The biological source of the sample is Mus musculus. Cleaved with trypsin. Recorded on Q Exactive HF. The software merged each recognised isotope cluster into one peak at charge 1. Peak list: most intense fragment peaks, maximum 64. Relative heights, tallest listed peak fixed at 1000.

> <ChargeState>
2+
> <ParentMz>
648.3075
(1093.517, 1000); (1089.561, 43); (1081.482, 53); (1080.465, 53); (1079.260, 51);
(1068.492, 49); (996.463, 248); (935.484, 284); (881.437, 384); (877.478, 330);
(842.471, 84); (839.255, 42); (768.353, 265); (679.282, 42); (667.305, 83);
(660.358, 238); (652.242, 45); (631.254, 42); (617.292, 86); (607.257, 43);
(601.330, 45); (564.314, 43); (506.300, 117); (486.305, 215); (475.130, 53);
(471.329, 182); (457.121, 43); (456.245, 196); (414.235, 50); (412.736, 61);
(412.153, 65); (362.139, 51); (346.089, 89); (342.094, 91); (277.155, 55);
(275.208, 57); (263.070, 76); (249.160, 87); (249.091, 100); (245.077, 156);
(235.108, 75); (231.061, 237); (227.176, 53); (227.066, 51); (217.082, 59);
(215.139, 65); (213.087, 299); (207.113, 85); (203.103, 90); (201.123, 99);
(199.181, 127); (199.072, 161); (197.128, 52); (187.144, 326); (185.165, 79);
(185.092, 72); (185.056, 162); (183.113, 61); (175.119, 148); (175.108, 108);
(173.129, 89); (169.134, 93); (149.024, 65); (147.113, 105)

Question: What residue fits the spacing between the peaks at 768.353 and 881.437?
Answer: The gap equals 113.084 and corresponds to leucine or isoleucine (L/I), which has a residue mass of 113.084.

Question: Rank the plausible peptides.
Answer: TTPDLTSEEFR (0.99)

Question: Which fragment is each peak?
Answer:
1093.517  y9
881.437  y7
768.353  y6
996.463  y8
175.119  y1
175.108  a2
203.103  b2
667.305  y5
185.092  b2-H2O

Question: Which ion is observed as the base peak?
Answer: The ion observed at m/z 1093.517 is y9. It represents the last 9 residues (PDLTSEEFR), charge 1+.

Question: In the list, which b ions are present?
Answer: b2.

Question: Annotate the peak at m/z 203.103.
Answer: m/z 203.103 corresponds to b2, i.e. the first 2 residues (TT), charge 1+.

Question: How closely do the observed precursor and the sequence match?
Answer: The calculated m/z equals 648.3093; accordingly, the error equals -2.8 ppm.